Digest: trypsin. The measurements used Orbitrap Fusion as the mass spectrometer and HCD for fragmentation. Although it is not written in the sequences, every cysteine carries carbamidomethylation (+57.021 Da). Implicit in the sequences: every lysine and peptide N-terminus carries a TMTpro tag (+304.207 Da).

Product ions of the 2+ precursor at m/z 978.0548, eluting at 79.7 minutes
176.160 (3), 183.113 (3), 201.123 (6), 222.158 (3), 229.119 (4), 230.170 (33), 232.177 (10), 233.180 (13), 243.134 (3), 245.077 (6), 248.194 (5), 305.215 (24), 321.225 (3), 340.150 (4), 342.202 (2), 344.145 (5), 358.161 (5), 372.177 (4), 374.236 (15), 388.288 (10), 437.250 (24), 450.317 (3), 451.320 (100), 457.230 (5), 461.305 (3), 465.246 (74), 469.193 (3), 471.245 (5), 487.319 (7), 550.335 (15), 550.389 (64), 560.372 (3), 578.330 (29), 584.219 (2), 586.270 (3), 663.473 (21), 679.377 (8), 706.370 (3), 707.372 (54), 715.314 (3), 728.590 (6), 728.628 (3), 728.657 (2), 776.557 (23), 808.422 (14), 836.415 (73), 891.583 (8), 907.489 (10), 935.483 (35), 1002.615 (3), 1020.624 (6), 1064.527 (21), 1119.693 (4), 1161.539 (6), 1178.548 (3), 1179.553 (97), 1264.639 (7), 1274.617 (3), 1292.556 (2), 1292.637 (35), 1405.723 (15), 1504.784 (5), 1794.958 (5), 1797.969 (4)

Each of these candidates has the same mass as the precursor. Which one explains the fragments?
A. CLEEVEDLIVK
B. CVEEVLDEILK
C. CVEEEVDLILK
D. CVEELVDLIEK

A

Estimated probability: 99%
Peak annotations: y1 = 451.32, b7 = 1179.55, b1 = 465.25, b4 = 836.42, y2 = 550.39, b3 = 707.37, b5 = 935.48, b8 = 1292.64, b2 = 578.33, a1 = 437.25, whole tag = 305.22, y4 = 776.56, y3 = 663.47, b6 = 1064.53, b9 = 1405.72, a2 = 550.34, a4 = 808.42, a5 = 907.49, a3 = 679.38, y5 = 891.58, a8 = 1264.64, b7-H2O = 1161.54, int(ED) = 245.08, y6 = 1020.62, int(EV-CO) = 201.12, int(LEEV) = 471.25, int(EEV) = 358.16, int(VED) = 344.15, b10 = 1504.78, int(VEDL) = 457.23, int(EEV-H2O) = 340.15, int(EV) = 229.12, y7 = 1119.69, int(LEE) = 372.18, y6-H2O = 1002.62, int(LE) = 243.13, b8-H2O = 1274.62, int(DLI) = 342.20